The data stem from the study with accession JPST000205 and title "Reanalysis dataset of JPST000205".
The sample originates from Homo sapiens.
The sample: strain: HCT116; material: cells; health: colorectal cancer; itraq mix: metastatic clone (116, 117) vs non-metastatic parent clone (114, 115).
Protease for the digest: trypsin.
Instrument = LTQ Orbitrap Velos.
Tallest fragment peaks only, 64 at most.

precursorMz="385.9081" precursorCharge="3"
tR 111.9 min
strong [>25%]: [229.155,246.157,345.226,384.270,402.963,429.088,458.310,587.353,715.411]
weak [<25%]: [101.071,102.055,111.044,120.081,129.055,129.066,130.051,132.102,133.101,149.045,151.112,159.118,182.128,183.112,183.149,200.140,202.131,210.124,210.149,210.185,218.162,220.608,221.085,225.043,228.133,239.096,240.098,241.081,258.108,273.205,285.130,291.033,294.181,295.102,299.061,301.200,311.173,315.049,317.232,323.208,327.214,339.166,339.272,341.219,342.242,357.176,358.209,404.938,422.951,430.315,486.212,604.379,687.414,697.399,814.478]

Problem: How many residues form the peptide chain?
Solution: Number of residues: 9.

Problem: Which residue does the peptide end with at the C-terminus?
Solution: Leucine or isoleucine [L/I].

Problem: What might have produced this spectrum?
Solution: [+144.1021]-TVLEQVLPI [almost certain, 99%]

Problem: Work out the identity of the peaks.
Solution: imm. Q = 101.071 | imm. E = 102.055 | y1 = 132.102 | internal QV-CO = 200.140 | a1 = 218.162 | internal QV = 228.133 | y2 = 229.155 | internal EQ-H2O = 240.098 | b1 = 246.157 | internal EQ = 258.108 | a2 = 317.232 | b2-H2O = 327.214 | internal EQV-H2O = 339.166 | internal QVL = 341.219 | y3 = 342.242 | b2 = 345.226 | internal EQV = 357.176 | a3 = 430.315 | b3 = 458.310 | b4 = 587.353 | a5 = 687.414 | b5-H2O = 697.399 | b5 = 715.411 | b6 = 814.478

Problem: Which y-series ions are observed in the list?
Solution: y1, y2 and y3.